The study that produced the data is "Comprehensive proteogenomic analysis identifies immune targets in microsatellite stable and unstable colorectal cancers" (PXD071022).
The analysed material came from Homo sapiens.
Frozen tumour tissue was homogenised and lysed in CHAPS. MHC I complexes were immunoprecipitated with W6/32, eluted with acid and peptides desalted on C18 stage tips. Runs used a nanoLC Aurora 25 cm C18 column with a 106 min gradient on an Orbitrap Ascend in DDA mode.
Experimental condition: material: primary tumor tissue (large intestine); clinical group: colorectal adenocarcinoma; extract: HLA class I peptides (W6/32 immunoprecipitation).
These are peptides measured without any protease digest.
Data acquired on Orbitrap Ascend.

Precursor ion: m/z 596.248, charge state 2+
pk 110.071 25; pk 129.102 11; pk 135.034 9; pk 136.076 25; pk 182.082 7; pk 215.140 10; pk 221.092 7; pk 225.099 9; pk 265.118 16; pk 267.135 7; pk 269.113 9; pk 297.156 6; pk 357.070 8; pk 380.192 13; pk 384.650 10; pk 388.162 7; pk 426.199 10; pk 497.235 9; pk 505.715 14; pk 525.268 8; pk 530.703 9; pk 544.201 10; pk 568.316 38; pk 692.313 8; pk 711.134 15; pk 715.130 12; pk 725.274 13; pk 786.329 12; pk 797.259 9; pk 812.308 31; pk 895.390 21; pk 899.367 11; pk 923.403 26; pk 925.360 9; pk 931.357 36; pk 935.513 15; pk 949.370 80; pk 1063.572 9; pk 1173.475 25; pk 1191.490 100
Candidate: LEHSMGMHSY (confident)
Modified residues: none
Formula: C50H74N14O16S2
Share of listed intensity explained: 63%
Cleavages seen: 6 of 9
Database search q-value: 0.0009
Organism: Homo sapiens
Measured neutral mass: 1190.481 Da
Order not fixed by the main ion series: L1-E2, M5-M7
Marked peaks: 110.071: imm H, 136.076: imm Y, 182.082: y1, 215.140: a2, 225.099: int. HS, 269.113: y2, 380.192: b3, 388.162: y3-H2O, 505.715: b9++, 530.703: y9-H2O++, 725.274: y6, 786.329: b7, 812.308: y7, 895.390: a8, 923.403: b8, 931.357: y8-H2O, 949.370: y8, 1191.490: prec